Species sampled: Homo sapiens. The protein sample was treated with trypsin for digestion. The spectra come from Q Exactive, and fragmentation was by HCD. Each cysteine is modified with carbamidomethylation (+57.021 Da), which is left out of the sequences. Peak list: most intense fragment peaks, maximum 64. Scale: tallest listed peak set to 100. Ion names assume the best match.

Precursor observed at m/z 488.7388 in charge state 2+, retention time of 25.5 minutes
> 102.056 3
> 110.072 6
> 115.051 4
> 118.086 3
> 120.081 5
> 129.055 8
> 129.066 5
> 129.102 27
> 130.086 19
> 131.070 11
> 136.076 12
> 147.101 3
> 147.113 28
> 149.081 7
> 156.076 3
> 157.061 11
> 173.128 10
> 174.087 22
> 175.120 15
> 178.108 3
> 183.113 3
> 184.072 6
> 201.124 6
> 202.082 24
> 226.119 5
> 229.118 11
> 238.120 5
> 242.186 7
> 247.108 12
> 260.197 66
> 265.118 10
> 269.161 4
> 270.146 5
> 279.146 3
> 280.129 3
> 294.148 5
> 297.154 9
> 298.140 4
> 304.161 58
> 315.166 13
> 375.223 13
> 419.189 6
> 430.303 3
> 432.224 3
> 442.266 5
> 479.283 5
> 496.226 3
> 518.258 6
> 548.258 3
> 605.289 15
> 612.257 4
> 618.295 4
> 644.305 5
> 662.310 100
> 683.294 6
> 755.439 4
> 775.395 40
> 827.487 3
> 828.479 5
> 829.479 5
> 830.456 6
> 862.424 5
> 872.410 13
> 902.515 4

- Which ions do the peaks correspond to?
  175.120: y1; 304.161: y2; 419.189: y3; 518.258: y4; 605.289: y5; 662.310: y6; 775.395: y7; 862.424: y8; 202.082: b2; 315.166: b3; 644.305: y6-H2O; 184.072: b2-H2O; 297.154: b3-H2O; 298.140: b3-NH3; 174.087: a2; 173.128: internal-SL-CO; 183.113: internal-SL-H2O; 201.124: internal-SL; 102.056: immonium E

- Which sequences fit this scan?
  NSLGSVDER [99%]